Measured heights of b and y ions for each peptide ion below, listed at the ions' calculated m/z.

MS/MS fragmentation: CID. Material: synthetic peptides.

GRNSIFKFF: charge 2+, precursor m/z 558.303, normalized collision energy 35
166.086=11 y1+
208.106=1 b4++
214.130=5 b2+
294.663=5 y4++
313.155=228 y2+
328.173=5 b3+
338.182=1 b6++
394.721=3 y6++
415.205=13 b4+
441.250=61 y3+
451.742=5 y7++
475.764=999 b8++
528.289=129 b5+
529.793=27 y8++
588.318=42 y4+
675.357=331 b6+
701.402=3 y5+
788.434=4 y6+
803.452=521 b7+
902.477=6 y7+
950.521=12 b8+
1058.578=1 y8+

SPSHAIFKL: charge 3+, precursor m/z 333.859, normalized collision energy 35
132.102=58 y1+
185.092=100 b2+
204.136=2 y3++
205.095=25 b4++
240.614=27 b5++
260.197=23 y2+
260.678=23 y4++
272.124=23 b3+
296.197=68 y5++
297.156=66 b6++
364.726=22 y6++
370.690=23 b7++
407.265=169 y3+
408.242=799 y7++
409.183=124 b4+
434.737=99 b8++
456.769=999 y8++
480.220=12 b5+
520.349=43 y4+
591.386=28 y5+
593.304=7 b6+
728.445=2 y6+
740.373=8 b7+
815.477=1 y7+

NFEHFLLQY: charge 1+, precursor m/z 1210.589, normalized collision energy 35
391.161=4 b3+
423.224=3 y3+
528.220=129 b4+
536.308=6 y4+
675.289=396 b5+
683.376=18 y5+
788.373=730 b6+
820.435=149 y6+
901.457=999 b7+
949.478=22 y7+
1029.515=971 b8+
1096.546=18 y8+

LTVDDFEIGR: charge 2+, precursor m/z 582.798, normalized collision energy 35
175.119=11 y1+
215.139=204 b2+
232.140=152 y2+
311.171=1 y5++
314.207=10 b3+
345.224=158 y3+
368.685=1 y6++
426.198=1 y7++
429.234=93 b4+
474.267=183 y4+
475.733=249 y8++
526.256=115 y9++
544.261=107 b5+
621.336=201 y5+
691.330=36 b6+
736.362=238 y6+
820.372=50 b7+
851.389=634 y7+
933.456=53 b8+
950.458=999 y8+
990.478=17 b9+
1051.505=84 y9+

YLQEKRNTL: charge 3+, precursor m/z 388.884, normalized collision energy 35
132.102=10 y1+
233.150=9 y2+
252.150=1 y4++
277.155=155 b2+
316.198=80 y5++
331.679=12 b5++
347.193=8 y3+
380.719=112 y6++
405.213=8 b3+
409.730=4 b6++
444.749=939 y7++
466.751=16 b7++
501.291=999 y8++
503.294=20 y4+
517.275=32 b8++
534.256=17 b4+
631.389=10 y5+
662.351=2 b5+
760.431=6 y6+
818.452=1 b6+
888.490=1 y7+

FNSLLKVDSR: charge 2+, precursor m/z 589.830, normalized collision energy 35
175.119=25 y1+
262.119=774 b2+
262.151=774 y2+
302.674=14 y5++
349.151=69 b3+
352.211=4 b6++
359.216=28 y6++
377.178=106 y3+
415.758=36 y7++
459.258=219 b8++
459.274=219 y8++
462.235=56 b4+
476.246=279 y4+
502.774=22 b9++
516.296=221 y9++
575.319=75 b5+
604.341=358 y5+
703.414=28 b6+
717.425=335 y6+
802.482=75 b7+
830.509=113 y7+
917.509=999 b8+
917.541=999 y8+
1004.541=26 b9+
1031.584=32 y9+

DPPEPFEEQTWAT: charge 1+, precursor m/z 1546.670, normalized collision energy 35
439.182=1 b4+
536.235=1 b5+
606.288=2 y5+
683.304=10 b6+
735.331=2 y6+
812.346=40 b7+
864.373=2 y7+
941.389=78 b8+
1011.442=13 y8+
1069.447=148 b9+
1108.495=130 y9+
1170.495=269 b10+
1237.537=4 y10+
1334.590=133 y11+
1356.574=925 b11+
1427.611=999 b12+
1431.643=145 y12+